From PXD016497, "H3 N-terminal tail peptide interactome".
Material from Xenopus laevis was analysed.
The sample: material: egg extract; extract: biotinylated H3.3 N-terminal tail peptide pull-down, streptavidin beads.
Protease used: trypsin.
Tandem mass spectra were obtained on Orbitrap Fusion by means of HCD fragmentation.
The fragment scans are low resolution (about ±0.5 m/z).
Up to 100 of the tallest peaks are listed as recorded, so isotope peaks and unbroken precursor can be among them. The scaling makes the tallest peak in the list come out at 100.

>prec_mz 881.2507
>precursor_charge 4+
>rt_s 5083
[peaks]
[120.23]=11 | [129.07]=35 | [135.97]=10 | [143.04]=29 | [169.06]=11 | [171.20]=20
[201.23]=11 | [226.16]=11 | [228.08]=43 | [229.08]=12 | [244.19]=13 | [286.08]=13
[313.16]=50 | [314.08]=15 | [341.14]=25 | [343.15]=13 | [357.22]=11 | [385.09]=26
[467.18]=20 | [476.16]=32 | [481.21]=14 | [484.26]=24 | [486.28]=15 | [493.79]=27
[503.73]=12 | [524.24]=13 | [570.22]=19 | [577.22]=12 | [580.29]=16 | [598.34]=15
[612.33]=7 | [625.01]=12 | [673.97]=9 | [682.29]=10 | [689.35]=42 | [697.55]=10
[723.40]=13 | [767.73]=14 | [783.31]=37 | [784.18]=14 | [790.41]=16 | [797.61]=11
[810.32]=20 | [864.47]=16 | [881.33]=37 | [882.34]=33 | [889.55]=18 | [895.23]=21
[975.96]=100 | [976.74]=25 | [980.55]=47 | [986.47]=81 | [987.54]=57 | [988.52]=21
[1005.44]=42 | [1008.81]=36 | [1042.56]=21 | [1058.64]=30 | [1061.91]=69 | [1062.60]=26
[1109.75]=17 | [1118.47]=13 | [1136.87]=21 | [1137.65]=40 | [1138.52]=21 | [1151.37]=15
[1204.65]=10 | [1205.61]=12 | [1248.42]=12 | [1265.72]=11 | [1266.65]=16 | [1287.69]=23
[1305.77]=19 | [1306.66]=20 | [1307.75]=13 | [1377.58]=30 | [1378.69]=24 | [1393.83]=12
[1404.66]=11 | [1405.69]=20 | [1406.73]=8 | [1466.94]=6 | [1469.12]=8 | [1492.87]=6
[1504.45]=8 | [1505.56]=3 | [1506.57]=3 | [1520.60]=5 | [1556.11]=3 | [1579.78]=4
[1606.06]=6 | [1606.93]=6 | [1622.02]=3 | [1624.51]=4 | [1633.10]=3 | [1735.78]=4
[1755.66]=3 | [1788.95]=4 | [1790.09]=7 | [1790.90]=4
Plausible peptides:
* IGGIGTVPVGRVETGVIKPGMVVTFAPVNVTTEVK (confidence 50%)
* IGGIGTVPVGRVETGVLKPGMVVTFAPVNVTTEVK (confidence 50%)
Observed mass: 3520.974 Da
Labelled peaks (first sequence):
476.16  y4
577.22  y5
790.41  y7
889.55  y8
986.47  y9
493.79  y9^2
1204.65  y11
1305.77  y12
1404.66  y13
1788.95  y17
895.23  y17^2
975.96  y28^3
1008.81  y29^3
1042.56  y30^3
228.08  b3
341.14  b4
598.34  b7
1393.83  b15
697.55  b15^2
1492.87  b16
1606.06  b17
673.97  b21^3
129.07  y1-H2O
357.22  y3-H2O
1287.69  y12-H2O
481.21  b6-H2O
580.29  b7-H2O
143.04  a2
313.16  a4
171.20  b2 or b4^2
987.54  y9 13C
1606.93  b17 13C